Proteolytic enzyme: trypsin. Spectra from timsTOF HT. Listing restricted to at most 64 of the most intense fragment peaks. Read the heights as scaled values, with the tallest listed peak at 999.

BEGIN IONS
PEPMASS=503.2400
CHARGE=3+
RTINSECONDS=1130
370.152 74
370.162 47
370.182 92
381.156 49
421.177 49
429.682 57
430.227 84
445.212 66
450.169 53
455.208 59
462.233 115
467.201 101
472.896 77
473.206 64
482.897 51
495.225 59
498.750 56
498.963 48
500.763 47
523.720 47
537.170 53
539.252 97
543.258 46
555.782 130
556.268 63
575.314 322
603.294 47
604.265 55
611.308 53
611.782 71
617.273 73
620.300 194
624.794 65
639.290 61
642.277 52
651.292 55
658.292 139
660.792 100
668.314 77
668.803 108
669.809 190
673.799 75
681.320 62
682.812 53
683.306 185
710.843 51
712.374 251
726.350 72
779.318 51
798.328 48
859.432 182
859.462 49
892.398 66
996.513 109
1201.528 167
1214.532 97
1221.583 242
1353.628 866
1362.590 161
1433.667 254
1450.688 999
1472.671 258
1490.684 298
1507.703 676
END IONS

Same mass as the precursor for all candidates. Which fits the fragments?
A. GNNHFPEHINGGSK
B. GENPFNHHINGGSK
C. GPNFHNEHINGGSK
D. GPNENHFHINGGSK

Choose D, GPNENHFHINGGSK. The counts of b and y ions that match are 5 for A, 6 for B, 7 for C and 12 for D.

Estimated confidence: 0.99
Fragment assignments:
381.156 → ENH internal
430.227 → y(8)(2+)
445.212 → y(5)-NH3
462.233 → y(5)
467.201 → b(8)(2+)
498.750 → y(9)(2+)
555.782 → y(10)(2+)
575.314 → y(6)
611.782 → y(11)-NH3(2+)
620.300 → y(11)(2+)
668.314 → y(12)-H2O(2+)
668.803 → y(12)-NH3(2+)
712.374 → y(7)
779.318 → b(7)-NH3
859.432 → y(8)
996.513 → y(9)
1221.583 → y(11)-H2O
1353.628 → y(12)
1433.667 → y(13)-NH3
1450.688 → y(13)
1507.703 → p